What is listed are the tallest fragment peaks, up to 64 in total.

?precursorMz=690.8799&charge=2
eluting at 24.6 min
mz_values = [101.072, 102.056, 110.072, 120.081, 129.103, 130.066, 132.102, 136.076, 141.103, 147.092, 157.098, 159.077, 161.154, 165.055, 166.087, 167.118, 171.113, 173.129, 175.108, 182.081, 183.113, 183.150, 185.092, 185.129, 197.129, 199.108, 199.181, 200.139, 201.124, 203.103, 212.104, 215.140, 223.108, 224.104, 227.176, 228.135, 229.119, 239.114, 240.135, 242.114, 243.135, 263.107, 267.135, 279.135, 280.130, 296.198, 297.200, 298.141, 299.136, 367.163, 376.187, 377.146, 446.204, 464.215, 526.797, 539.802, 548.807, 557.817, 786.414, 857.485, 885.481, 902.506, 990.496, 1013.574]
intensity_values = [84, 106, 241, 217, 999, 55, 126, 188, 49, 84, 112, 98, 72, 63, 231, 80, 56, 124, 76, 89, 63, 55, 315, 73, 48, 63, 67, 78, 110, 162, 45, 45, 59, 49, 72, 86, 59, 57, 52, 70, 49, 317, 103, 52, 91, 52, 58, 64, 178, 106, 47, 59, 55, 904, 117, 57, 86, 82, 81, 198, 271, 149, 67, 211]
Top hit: [Formyl]-SISIRGSGVKTTF (confidence 70%); SIS[Formyl]IRGSGVKTTF (confidence 5%)
The doubt is over which residue is modified.
Precursor neutral mass: 1379.745 Da
Ions assigned for the first candidate:
| m/z | ion |
|---|---|
| 885.481 | b9 |
| 166.087 | y1 |
| 120.081 | imm(F) |
| 1013.574 | b10 |
| 857.485 | a9 |
| 201.124 | a2 |
| 267.135 | y2 |
| 548.807 | b11-H2O²⁺ |
| 557.817 | b11²⁺ |
| 786.414 | b8 |
| 298.141 | b3-H2O |
| 229.119 | b2 |

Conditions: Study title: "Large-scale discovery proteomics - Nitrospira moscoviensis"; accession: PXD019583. Source species: Nitrospira moscoviensis. Sample conditions: strain: M-1; genome: NZ_CP011801.1; material: cells; medium: NOB mineral salts medium with nitrite; setting: membrane bioreactor, steady state; extract: membrane protein fraction (DDM solubilised). Proteolysis: chymotrypsin. MS used: Q Exactive.